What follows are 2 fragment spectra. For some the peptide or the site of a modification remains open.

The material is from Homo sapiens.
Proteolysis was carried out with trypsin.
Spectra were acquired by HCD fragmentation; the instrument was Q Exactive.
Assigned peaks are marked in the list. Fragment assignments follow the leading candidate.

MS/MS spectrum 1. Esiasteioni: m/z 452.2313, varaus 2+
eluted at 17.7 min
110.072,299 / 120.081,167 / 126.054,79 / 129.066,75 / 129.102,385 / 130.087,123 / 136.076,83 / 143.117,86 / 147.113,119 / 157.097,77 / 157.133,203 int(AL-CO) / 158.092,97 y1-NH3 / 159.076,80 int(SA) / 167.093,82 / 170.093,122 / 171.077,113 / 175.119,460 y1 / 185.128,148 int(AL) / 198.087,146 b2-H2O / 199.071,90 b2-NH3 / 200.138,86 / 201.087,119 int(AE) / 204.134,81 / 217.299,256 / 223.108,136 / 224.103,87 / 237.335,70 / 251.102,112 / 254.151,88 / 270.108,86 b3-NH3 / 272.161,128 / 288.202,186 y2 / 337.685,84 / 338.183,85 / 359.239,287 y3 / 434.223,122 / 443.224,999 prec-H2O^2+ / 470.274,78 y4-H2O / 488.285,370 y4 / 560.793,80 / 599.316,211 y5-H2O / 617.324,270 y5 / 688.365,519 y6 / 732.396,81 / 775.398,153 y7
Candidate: QSAEEALR - 0.99
Calculated mass: 902.4458 Da; Matched intensity: 58%; Bond coverage: 7 of 7; Organism: Homo sapiens

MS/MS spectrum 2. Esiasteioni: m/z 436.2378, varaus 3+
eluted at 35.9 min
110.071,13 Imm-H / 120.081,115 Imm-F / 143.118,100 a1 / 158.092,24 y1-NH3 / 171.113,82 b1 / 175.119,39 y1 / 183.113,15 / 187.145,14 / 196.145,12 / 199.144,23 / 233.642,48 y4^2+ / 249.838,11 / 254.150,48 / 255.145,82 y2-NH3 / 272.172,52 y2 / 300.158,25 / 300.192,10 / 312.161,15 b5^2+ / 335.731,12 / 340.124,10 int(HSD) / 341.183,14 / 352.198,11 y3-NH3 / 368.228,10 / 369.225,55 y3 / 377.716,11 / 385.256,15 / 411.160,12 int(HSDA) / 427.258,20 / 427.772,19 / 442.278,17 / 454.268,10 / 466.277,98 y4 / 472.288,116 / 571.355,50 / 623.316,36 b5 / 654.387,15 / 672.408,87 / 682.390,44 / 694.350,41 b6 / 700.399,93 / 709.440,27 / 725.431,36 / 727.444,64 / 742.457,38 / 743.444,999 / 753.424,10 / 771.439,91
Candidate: [+57.0215]-LLHSDAFPPPR - 0.75; or LLH[+57.0215]SDAFPPPR - 0.10
Positional isomers that this scan does not fully resolve.
Organism: Homo sapiens